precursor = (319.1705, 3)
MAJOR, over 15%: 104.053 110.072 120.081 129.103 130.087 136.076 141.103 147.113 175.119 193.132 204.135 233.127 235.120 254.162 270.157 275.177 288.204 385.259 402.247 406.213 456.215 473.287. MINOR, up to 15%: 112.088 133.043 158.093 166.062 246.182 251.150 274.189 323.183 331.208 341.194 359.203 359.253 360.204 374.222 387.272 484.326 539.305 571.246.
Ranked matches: {"RPSDDPLR": "99%"}
Modified residues: none; Monoisotopic mass: 954.4883 Da; Precursor error: +1.4 ppm; Backbone bonds with an ion: 5 of 7; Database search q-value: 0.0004; Precursor neutral mass: 954.490 Da; Order not fixed by the main ion series: R1-P2
Identified fragments:
112.088: Imm-R-NH3
158.093: y1-NH3
175.119: y1
193.132: y3²⁺
254.162: b2
288.204: y2
323.183: b3-H2O
341.194: b3
385.259: y3
571.246: b5

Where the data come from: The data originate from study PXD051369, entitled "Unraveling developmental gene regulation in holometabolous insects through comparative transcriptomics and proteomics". Material from Bombyx mori was analysed. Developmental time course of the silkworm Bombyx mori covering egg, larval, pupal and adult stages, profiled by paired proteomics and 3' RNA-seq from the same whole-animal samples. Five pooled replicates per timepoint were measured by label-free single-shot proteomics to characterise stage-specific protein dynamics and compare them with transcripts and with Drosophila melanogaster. Experimental condition: material: whole animal; time: pupa, day 3 post-pupation; stage: pupa. Cleavage enzyme: trypsin. MS instrument: Orbitrap Exploris 480 | fragmentation: HCD.